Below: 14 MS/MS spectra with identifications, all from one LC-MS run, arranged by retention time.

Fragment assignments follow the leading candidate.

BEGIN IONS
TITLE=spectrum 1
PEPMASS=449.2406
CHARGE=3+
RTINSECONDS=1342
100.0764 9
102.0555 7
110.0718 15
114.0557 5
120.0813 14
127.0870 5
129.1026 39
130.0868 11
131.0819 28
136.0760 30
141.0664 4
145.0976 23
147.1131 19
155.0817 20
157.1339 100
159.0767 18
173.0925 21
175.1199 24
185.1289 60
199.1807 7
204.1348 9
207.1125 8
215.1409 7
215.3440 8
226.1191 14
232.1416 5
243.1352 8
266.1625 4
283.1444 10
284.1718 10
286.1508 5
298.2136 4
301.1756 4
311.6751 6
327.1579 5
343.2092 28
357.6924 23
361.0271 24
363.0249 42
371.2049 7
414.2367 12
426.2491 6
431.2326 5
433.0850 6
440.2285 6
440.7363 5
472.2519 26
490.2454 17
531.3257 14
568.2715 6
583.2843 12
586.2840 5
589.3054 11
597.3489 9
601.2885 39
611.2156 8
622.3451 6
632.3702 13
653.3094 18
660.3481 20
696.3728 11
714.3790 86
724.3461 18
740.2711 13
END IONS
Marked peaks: 147.11 is y1 +K, 531.33 is y4 +LDR, 266.16 is y4++, 632.37 is y5 +T, 129.10 is y1-H2O, 130.09 is y1-NH3, 159.08 is a2
Peptide: ADKDGNLTLDRK (90%)
Formula: C55H96N18O21
Bond coverage: 3 of 11
Protein's organism: Ectocarpus siliculosus

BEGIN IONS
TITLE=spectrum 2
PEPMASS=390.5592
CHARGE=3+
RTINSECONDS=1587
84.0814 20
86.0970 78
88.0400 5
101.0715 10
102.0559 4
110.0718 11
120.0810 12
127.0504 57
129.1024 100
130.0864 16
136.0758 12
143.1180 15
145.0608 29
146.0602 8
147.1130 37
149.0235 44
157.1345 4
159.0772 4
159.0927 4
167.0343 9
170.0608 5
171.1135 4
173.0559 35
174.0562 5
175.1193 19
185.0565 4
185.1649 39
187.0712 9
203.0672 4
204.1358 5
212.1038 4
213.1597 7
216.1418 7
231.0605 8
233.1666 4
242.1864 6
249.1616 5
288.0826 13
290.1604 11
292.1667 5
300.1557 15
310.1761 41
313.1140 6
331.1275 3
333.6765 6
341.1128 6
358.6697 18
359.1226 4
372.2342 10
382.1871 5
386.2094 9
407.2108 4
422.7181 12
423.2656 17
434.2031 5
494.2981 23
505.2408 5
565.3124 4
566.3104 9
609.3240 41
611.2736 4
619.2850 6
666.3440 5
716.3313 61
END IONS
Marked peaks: 175.12 is y1 +R, 434.20 is y4 +GSD, 505.24 is y5 +A, 619.29 is y6 +N, 716.33 is y7 +P, 358.67 is y7++, 422.72 is y8++ +K, 213.16 is b2 +IV, 185.16 is a2, 331.13 is internal-AGSD, 84.08 is Imm-K-NH3, 86.10 is Imm-L/I, 88.04 is Imm-D
Peptide: IVLKPNAGSDR (99%)
Formula: C50H88N16O16
Bond coverage: 7 of 10
Protein's organism: Ectocarpus siliculosus
Likely interfering peptide: GDDALYK (2+, m/z 391.19): 147.11 is y1, 173.06 is b2, 288.08 is b3, 310.18 is y2, 359.12 is b4, 494.30 is y4, 609.32 is y5

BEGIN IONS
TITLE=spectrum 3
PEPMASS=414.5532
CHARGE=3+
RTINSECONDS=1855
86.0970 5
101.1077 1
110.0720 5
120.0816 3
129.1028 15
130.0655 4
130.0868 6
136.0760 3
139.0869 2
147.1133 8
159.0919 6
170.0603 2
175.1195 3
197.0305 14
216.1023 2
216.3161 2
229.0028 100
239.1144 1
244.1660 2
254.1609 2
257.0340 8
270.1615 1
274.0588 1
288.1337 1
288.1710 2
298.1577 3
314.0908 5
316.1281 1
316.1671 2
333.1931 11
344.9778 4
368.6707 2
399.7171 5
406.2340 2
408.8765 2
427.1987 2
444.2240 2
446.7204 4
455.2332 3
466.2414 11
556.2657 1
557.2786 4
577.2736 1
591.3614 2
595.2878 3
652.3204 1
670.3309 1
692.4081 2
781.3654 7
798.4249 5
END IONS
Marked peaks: 147.11 is y1 +K, 333.19 is y2 +W, 798.42 is y6, 399.72 is y6++, 557.28 is y8++ +WE, 444.22 is b3 +KWE, 455.23 is b7++, 129.10 is y1-H2O, 130.09 is y1-NH3, 316.17 is y2-NH3, 216.10 is y3-NH3++, 298.16 is b2-NH3, 427.20 is b3-NH3, 446.72 is b7-NH3++, 101.11 is a1, 408.88 is parent-NH3+++, 466.24 is internal-PRPD, 652.32 is internal-PRPDW, 159.09 is Imm-W
Peptide: KWEPRPDWK (99%)
Formula: C59H84N16O14
Bond coverage: 4 of 8
Protein's organism: Ectocarpus siliculosus

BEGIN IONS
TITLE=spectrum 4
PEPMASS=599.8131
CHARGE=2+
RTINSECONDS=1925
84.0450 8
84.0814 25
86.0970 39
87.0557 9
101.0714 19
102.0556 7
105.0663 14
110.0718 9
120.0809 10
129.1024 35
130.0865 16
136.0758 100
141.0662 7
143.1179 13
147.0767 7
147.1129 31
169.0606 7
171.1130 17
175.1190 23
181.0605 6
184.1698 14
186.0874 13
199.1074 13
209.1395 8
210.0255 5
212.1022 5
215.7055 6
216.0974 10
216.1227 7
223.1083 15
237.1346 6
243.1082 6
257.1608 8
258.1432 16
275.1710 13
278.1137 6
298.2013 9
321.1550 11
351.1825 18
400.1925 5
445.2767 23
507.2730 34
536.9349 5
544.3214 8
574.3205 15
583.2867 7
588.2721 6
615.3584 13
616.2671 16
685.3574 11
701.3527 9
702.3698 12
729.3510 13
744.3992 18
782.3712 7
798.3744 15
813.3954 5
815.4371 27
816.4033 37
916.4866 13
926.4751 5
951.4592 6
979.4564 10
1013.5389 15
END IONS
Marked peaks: 175.12 is y1 +R, 544.32 is y4 +LQQ, 615.36 is y5 +A, 744.40 is y6 +E, 815.44 is y7 +A, 916.49 is y8 +T, 1013.54 is y9 +P, 507.27 is y9++, 186.09 is b2 +AN, 169.06 is b2-NH3, 84.05 is Imm-E-H2O, 86.10 is Imm-L/I, 87.06 is Imm-N, 101.07 is Imm-Q, 102.06 is Imm-E
Peptide: ANPTAEALQQR (99%)
Formula: C49H83N17O18
Bond coverage: 7 of 10
Protein's organism: Ectocarpus siliculosus
Likely interfering peptide: SQDREISYNQEGLQK (3+, m/z 598.96): 147.11 is y1, 216.10 is b2, 275.17 is y2, 445.28 is y4, 574.32 is y5, 616.27 is b5, 729.35 is b6

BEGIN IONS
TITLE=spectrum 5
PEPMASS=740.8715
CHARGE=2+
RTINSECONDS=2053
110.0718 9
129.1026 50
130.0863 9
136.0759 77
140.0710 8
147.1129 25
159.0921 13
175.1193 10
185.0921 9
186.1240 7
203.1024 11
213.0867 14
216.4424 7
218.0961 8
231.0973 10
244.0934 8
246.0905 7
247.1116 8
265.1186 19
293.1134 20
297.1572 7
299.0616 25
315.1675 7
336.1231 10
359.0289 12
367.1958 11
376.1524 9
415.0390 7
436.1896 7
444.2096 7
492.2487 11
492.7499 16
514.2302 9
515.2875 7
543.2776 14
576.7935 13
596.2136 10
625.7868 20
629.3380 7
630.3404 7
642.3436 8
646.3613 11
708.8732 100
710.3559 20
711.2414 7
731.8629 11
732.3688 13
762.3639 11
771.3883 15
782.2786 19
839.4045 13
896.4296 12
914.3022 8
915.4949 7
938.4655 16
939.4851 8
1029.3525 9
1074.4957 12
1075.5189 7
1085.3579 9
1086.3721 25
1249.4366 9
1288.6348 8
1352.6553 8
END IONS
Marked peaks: 147.11 is y1 +K, 367.20 is y3 +GY, 514.23 is y4 +M[Oxidation], 710.36 is y6 +PV, 839.40 is y7 +E, 938.47 is y8 +V, 1352.66 is y12, 186.12 is b2 +KG, 315.17 is b3 +E, 444.21 is b4 +E, 543.28 is b5 +V, 642.34 is b6 +V, 771.39 is b7 +E, 129.10 is y1-H2O, 130.09 is y1-NH3, 1288.63 is y12-CH4SO, 297.16 is b3-H2O, 708.87 is parent-CH4SO++, 731.86 is parent-H2O++, 136.08 is Imm-Y, 732.37 is parent-H2O++ iso1
Peptide: KGEEVVEPVM[Oxidation]GYK (99%)
Formula: C65H105N15O22S
Bond coverage: 10 of 12
Protein's organism: Ectocarpus siliculosus

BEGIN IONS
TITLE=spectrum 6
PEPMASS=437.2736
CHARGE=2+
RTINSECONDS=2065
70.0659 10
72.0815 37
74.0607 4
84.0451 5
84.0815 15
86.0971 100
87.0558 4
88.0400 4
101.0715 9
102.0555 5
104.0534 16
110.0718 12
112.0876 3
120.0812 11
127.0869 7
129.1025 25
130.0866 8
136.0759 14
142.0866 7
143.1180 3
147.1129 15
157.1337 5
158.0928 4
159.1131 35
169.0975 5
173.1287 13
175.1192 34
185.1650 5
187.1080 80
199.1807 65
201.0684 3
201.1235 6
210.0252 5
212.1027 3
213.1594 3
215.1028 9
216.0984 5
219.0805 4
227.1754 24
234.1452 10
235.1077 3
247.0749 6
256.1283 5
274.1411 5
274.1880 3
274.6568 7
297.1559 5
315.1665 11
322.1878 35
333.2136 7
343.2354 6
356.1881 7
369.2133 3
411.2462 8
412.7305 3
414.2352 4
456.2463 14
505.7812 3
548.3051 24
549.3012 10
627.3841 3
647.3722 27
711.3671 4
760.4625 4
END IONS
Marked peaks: 147.11 is y1 +K, 234.15 is y2 +S, 333.21 is y3 +V, 548.31 is y5 +SQ, 274.66 is y5++, 647.37 is y6 +V, 760.46 is y7 +L, 227.18 is b2 +LL, 129.10 is y1-H2O, 130.09 is y1-NH3, 199.18 is a2, 297.16 is internal-VSQ-H2O, 315.17 is internal-VSQ, 414.24 is internal-VSQV, 72.08 is Imm-V, 84.05 is Imm-Q-NH3, 84.08 is Imm-K-NH3, 86.10 is Imm-L/I, 101.07 is Imm-Q
Peptide: LLVSQVSK (99%)
Formula: C39H72N10O12
Bond coverage: 6 of 7
Protein's organism: Ectocarpus siliculosus

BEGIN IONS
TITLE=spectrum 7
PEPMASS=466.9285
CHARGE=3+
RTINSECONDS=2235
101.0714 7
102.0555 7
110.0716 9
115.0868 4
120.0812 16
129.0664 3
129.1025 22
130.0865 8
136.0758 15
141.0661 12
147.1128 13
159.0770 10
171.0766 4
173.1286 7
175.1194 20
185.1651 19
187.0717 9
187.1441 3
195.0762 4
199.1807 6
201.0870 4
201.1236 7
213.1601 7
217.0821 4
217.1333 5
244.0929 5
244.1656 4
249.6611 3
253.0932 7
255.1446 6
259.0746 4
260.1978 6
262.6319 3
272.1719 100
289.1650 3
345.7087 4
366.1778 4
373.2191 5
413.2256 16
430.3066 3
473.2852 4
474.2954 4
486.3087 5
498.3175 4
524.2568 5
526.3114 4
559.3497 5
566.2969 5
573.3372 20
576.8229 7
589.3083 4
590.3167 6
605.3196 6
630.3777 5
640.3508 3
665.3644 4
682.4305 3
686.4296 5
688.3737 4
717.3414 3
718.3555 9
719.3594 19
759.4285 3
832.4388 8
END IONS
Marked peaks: 147.11 is y1 +K, 260.20 is y2 +I, 430.31 is y4 +AV, 559.35 is y5 +E, 630.38 is y6 +A, 759.43 is y7 +E, 413.23 is b4, 526.31 is b5 +I, 640.35 is b6 +N, 129.10 is y1-H2O, 130.09 is y1-NH3, 255.14 is b5-NH3++, 498.32 is a5, 102.06 is Imm-E
Peptide: ARANINEAEAVIK (90%)
Formula: C59H103N19O20
Bond coverage: 8 of 12
Protein's organism: Ectocarpus siliculosus

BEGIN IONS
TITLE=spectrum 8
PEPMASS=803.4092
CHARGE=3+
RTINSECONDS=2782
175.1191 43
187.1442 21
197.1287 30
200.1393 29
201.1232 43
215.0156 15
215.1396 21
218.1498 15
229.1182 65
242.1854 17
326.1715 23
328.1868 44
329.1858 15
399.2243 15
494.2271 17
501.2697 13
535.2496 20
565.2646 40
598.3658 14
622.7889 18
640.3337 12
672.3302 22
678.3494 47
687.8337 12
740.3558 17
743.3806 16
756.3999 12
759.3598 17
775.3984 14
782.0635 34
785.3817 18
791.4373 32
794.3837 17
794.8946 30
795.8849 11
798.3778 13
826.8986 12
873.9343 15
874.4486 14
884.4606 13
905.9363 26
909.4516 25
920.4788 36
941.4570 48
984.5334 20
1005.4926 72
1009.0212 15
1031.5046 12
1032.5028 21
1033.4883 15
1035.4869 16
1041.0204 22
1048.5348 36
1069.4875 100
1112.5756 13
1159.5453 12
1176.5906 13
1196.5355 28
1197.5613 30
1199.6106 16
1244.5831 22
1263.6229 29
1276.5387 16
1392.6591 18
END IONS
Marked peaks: 175.12 is y1 +R, 1069.49 is y10, 535.25 is y10++, 826.90 is y16++, 905.94 is y18++ +SA, 941.46 is y19++ +A, 1005.49 is y20++ +K, 1041.02 is y21++ +A, 229.12 is b2 +DL, 328.19 is b3 +V, 399.22 is b4 +A, 1112.58 is b12, 873.93 is y18-CH4SO++, 909.45 is y19-CH4SO++, 1009.02 is y21-CH4SO++, 1032.50 is y21-NH3++, 201.12 is a2
Peptide: DLVAKASAGGNQVKPGFQM[Oxidation]GGGFR (90%)
Formula: C104H166N32O32S
Bond coverage: 9 of 23
Protein's organism: Ectocarpus siliculosus

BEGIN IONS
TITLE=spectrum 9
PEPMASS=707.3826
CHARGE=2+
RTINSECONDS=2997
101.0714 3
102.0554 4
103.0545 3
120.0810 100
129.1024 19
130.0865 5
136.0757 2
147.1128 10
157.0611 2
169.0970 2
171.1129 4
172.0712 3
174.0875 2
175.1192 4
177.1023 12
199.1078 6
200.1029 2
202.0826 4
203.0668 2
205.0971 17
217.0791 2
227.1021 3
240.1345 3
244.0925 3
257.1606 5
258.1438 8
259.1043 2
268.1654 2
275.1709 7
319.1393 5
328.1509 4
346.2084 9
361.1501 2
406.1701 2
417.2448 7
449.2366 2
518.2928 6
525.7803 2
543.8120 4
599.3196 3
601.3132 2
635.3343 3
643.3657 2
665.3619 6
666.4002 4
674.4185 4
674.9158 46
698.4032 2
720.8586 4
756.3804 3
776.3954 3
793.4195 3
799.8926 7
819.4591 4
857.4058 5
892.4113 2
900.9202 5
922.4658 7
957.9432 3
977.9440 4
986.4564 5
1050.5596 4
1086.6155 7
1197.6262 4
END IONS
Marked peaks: 147.11 is y1 +K, 449.24 is y5, 635.33 is y7 +SV, 819.46 is y9 +IA, 1086.62 is y12 +PAV, 543.81 is y12++, 199.11 is b2 +TP, 328.15 is b3 +E, 129.10 is y1-H2O, 130.09 is y1-NH3, 171.11 is a2, 102.06 is Imm-E
Peptide: TPEPAVIASVGSTGK (90%)
Formula: C61H104N16O22
Bond coverage: 6 of 14
Protein's organism: Ectocarpus siliculosus

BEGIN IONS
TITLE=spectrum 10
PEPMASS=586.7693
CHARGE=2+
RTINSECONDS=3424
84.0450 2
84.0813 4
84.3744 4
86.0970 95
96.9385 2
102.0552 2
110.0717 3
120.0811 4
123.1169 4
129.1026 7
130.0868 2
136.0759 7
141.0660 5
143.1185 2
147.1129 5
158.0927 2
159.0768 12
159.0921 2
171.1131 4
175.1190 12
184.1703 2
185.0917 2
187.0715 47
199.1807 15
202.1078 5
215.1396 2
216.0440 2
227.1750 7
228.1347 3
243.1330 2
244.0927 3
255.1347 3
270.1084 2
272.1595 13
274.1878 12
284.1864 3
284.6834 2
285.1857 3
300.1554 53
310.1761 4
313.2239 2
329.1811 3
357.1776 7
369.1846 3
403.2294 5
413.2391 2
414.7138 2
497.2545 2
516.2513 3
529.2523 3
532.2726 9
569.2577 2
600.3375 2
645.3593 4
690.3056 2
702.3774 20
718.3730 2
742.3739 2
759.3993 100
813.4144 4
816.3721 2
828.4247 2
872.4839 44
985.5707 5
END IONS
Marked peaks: 147.11 is y1 +K, 310.18 is y2 +Y, 813.41 is y7, 529.25 is y9++ +PM[Oxidation], 129.10 is y1-H2O, 130.09 is y1-NH3, 497.25 is y9-CH4SO++, 185.09 is a2, 244.09 is internal-GAD, 300.16 is internal-ADL, 357.18 is internal-GADL, 84.08 is Imm-K-NH3, 86.10 is Imm-L/I, 120.08 is Imm-F, 136.08 is Imm-Y
Peptide: DPM[Oxidation]GADLFYK (90%)
Formula: C53H77N11O17S
Bond coverage: 4 of 9
Protein's organism: Ectocarpus siliculosus

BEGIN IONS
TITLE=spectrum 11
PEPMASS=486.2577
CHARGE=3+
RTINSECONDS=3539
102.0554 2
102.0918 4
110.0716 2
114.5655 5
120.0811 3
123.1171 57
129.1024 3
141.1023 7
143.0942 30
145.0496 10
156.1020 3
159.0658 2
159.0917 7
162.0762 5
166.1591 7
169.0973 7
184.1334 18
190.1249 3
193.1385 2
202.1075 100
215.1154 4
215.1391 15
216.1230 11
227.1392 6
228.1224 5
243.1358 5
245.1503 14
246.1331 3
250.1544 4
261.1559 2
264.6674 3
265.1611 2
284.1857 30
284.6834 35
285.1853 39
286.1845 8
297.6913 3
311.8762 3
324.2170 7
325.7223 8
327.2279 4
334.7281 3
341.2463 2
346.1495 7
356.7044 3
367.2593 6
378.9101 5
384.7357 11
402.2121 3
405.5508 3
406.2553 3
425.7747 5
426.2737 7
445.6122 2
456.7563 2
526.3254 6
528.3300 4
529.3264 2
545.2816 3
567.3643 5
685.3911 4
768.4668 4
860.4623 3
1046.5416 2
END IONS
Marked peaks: 261.16 is y2 +NK, 545.28 is y4 +HF, 860.46 is y7 +TTL, 1046.54 is y8 +W, 405.55 is y10+++ +PA, 243.14 is b2 +LE, 129.10 is y1-H2O, 215.14 is a2, 102.06 is Imm-E, 110.07 is Imm-H, 120.08 is Imm-F, 159.09 is Imm-W
Peptide: LEPAWTTLHFNK (90%)
Formula: C69H101N17O18
Bond coverage: 5 of 11
Protein's organism: Ectocarpus siliculosus

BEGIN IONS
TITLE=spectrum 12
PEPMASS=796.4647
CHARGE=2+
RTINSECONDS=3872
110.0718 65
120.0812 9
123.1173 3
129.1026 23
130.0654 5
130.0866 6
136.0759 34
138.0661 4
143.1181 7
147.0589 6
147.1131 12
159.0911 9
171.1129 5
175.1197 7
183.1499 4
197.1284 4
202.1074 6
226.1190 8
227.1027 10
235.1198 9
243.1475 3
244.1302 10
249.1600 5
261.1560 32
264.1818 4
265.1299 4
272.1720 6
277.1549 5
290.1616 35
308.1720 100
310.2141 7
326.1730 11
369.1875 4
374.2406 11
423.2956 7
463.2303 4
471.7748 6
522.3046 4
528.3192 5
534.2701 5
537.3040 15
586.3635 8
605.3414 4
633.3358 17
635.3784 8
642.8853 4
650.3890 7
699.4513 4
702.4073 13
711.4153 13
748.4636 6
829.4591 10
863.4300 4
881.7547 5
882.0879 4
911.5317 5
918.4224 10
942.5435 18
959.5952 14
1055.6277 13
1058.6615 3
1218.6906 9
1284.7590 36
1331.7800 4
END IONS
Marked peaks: 147.11 is y1 +K, 261.16 is y2 +N, 374.24 is y3 +I, 537.30 is y4 +Y, 650.39 is y5 +I, 959.60 is y8 +PVI, 1058.66 is y9 +V, 1284.76 is y11 +PE, 642.89 is y11++, 711.42 is y12++ +H, 171.11 is b2 +AV, 308.17 is b3 +H, 534.27 is b5 +PE, 633.34 is b6 +V, 829.46 is b8 +PV, 942.54 is b9 +I, 471.77 is b9++, 1055.63 is b10 +I, 528.32 is b10++, 1218.69 is b11 +Y, 1331.78 is b12 +I, 129.10 is y1-H2O, 130.09 is y1-NH3, 243.15 is y2-H2O, 244.13 is y2-NH3, 702.41 is y12-H2O++, 290.16 is b3-H2O, 143.12 is a2, 605.34 is a6, 197.13 is internal-VP, 227.10 is internal-PE, 235.12 is internal-HP, 249.16 is internal-IY-CO, 277.15 is internal-IY, 310.21 is internal-PVI, 326.17 is internal-PEV, 423.30 is internal-PVII, 463.23 is internal-VHPE, 586.36 is internal-PVIIY, 635.38 is internal-PEVPVI, 110.07 is Imm-H, 136.08 is Imm-Y
Peptide: AVHPEVPVIIYINK (99%)
Formula: C76H122N18O19
Bond coverage: 10 of 13
Protein's organism: Ectocarpus siliculosus

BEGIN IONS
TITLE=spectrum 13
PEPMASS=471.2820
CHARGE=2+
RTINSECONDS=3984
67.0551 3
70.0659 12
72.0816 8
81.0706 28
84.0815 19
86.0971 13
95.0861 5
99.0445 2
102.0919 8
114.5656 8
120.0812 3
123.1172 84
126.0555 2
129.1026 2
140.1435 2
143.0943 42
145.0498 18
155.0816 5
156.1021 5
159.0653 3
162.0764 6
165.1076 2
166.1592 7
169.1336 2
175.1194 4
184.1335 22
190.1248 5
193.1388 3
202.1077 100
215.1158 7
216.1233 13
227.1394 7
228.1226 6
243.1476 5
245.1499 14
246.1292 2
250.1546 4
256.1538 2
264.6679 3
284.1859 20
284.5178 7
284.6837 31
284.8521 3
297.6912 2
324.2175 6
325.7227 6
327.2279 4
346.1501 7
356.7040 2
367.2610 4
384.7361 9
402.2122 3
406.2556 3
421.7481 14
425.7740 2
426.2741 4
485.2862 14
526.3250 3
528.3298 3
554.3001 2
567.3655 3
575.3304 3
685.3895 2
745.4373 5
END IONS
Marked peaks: 175.12 is y1 +R, 575.33 is y4 +TLW, 745.44 is y6 +GL, 421.75 is y7++ +P, 169.13 is a2, 70.07 is Imm-P, 72.08 is Imm-V, 86.10 is Imm-L/I
Peptide: VPGLTLWR (90%)
Formula: C45H72N12O10
Bond coverage: 4 of 7
Protein's organism: Ectocarpus siliculosus

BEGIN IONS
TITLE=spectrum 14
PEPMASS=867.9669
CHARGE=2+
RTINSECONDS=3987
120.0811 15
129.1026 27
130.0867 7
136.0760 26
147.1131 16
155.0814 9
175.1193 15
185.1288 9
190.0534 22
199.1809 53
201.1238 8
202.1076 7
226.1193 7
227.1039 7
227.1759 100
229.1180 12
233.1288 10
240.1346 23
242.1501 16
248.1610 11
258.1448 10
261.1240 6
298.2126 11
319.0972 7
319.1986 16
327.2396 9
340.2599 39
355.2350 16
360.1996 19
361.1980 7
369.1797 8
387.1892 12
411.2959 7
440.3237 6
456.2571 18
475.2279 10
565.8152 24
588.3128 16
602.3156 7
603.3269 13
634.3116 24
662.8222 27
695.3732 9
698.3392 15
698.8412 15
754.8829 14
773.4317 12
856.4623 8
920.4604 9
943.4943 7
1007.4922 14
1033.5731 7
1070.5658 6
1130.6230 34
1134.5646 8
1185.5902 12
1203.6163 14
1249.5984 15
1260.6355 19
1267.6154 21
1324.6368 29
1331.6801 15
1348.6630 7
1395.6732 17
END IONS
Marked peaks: 147.11 is y1 +K, 248.16 is y2 +T, 319.20 is y3 +A, 456.26 is y4 +H, 603.33 is y5 +F, 773.43 is y7 +GL, 920.46 is y8 +M[Oxidation], 1007.49 is y9 +S, 1267.62 is y11 +PY, 634.31 is y11++, 1324.64 is y12 +G, 662.82 is y12++, 1395.67 is y13 +A, 698.34 is y13++, 754.88 is y14++ +L, 227.18 is b2 +LL, 340.26 is b3 +L, 411.30 is b4 +A, 129.10 is y1-H2O, 130.09 is y1-NH3, 943.49 is y9-CH4SO, 1203.62 is y11-CH4SO, 1249.60 is y11-H2O, 602.32 is y11-CH4SO++, 1260.64 is y12-CH4SO, 1331.68 is y13-CH4SO, 199.18 is a2, 155.08 is internal-GP, 185.13 is internal-LA, 226.12 is internal-AGP, 233.13 is internal-PY-CO, 242.15 is internal-LAG, 261.12 is internal-PY, 298.21 is internal-LLA, 355.24 is internal-LLAG, 120.08 is Imm-F, 136.08 is Imm-Y, 698.84 is y13++ iso1
Peptide: LLLAGPYSM[Oxidation]GLFHATK (99%)
Formula: C81H127N19O21S
Bond coverage: 12 of 15
Protein's organism: Ectocarpus siliculosus

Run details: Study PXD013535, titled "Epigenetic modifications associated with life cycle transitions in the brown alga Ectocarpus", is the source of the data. Taxonomy: Ectocarpus siliculosus. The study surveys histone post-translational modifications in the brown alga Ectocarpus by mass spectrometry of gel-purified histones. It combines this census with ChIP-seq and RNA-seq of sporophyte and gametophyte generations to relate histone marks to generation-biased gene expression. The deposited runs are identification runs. Recorded for this sample: strain: Ec32; material: histones from isolated nuclei; extract: acid-extracted histones, SDS-PAGE gel band, protease digest. Digest: trypsin. Instrument used: Q Exactive HF-X. Fragmentation used: HCD.